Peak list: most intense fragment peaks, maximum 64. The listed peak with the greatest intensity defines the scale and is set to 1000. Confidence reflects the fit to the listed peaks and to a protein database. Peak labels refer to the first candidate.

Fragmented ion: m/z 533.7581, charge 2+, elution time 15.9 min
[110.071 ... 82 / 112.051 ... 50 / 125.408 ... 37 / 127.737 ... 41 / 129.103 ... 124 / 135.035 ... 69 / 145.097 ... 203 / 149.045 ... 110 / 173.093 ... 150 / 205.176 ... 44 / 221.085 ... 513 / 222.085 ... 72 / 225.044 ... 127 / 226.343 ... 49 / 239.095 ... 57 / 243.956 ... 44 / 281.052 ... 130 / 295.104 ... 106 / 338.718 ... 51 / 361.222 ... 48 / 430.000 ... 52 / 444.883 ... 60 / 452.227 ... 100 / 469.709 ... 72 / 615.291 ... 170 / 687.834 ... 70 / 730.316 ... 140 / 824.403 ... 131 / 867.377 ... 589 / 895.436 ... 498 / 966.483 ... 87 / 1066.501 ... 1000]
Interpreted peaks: y5 = 615.291, y6 = 730.316, y7 = 867.377, y8^2+ = 469.709, b4 = 452.227, immonium H = 110.071
Candidate: KAHDGGRYY
Probability: 0.99
Other candidates: -
Mods: none
Chemical formula: C47H67N15O14
Monoisotopic mass: 1065.4992 Da
Error: +2.3 ppm
Share of listed intensity explained: 23%
Backbone bonds with an ion: 4 of 8
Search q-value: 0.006
Protein match: Collagen alpha-1(I) chain (COL1A1, P02452)
Protein positions: 1208-1216
Species: Homo sapiens
Precursor neutral mass: 1065.502 Da
Order not shown by the fragments: G5-Y9

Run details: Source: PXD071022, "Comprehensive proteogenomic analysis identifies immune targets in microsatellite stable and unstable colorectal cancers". The origin of the sample is Homo sapiens. Experimental condition: material: primary tumor tissue (colon); clinical group: colorectal signet ring cell carcinoma; extract: HLA class I peptides (W6/32 immunoprecipitation). The peptides under study were measured in the absence of a protease digestion step. The instrument was Orbitrap Ascend.